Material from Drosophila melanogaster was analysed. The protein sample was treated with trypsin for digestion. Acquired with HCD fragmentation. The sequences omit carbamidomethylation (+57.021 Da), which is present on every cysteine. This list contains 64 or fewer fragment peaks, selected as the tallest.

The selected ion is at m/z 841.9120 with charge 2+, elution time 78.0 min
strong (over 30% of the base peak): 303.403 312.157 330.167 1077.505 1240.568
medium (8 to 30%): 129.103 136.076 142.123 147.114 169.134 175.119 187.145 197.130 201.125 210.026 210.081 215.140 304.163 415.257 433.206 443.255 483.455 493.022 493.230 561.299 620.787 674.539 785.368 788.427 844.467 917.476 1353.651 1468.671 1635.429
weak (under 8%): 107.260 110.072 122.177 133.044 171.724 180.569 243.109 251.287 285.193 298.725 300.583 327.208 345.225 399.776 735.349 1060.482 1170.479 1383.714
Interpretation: LTDIYCENLKEER
Posterior probability: 99%
Precursor error: +6.7 ppm
Bond coverage: 11 of 12
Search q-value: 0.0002
Order taken from the database: N8-L9
Assigned peaks: immonium C(cam) at 133.044, immonium Y at 136.076, y1 at 175.119, a2 at 187.145, b2-H2O at 197.130, b2 at 215.140, y2 at 304.163, b3-H2O at 312.157, b3 at 330.167, a4 at 415.257, y3 at 433.206, b4 at 443.255, internal TDIY at 493.230, y4 at 561.299, y9^2 at 620.787, y12^2 at 785.368, y6 at 788.427, y7 at 917.476, y8-NH3 at 1060.482, y8 at 1077.505, y9 at 1240.568, y10 at 1353.651, y11 at 1468.671